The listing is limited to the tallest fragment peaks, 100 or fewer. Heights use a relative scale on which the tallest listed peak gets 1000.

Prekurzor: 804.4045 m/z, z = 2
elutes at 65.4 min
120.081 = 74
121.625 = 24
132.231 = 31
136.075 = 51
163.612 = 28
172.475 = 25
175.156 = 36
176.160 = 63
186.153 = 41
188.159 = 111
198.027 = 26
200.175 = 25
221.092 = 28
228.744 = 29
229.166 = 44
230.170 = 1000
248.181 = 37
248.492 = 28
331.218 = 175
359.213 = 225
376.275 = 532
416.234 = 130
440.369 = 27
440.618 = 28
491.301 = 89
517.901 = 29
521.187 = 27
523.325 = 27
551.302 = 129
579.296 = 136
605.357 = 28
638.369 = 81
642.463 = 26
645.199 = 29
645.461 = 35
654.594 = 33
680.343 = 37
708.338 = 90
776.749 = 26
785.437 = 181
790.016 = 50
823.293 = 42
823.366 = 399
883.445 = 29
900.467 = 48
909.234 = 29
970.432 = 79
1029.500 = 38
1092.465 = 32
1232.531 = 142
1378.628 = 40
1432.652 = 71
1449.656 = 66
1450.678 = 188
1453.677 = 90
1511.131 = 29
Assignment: (tmt)-EGYEDFFDK(tmt)
Conf.: 99%
Calculated monoisotopic mass: 1606.7921 Da | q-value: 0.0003 | Neutral mass: 1606.794 Da
Fragment assignments: 120.081 = immonium F, 136.075 = immonium Y, 221.092 = int GY, 230.170 = intact tag, 331.218 = a_1, 359.213 = b_1, 376.275 = y_1, 416.234 = b_2, 491.301 = y_2, 551.302 = a_3, 579.296 = b_3, 638.369 = y_3, 680.343 = a_4, 708.338 = b_4, 785.437 = y_4, 823.366 = b_5, 883.445 = y_5-17, 900.467 = y_5, 970.432 = b_6, 1029.500 = y_6, 1232.531 = b_8

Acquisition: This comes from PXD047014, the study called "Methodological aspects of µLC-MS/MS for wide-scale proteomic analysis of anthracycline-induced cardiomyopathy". Species: Oryctolagus cuniculus. Sample details: strain: New Zealand White; material: left ventricular myocardium; tmt channels: daunorubicin-treated and saline control, 3 animals each. The protein sample was treated with trypsin for digestion. Acquisition: HCD on Q Exactive.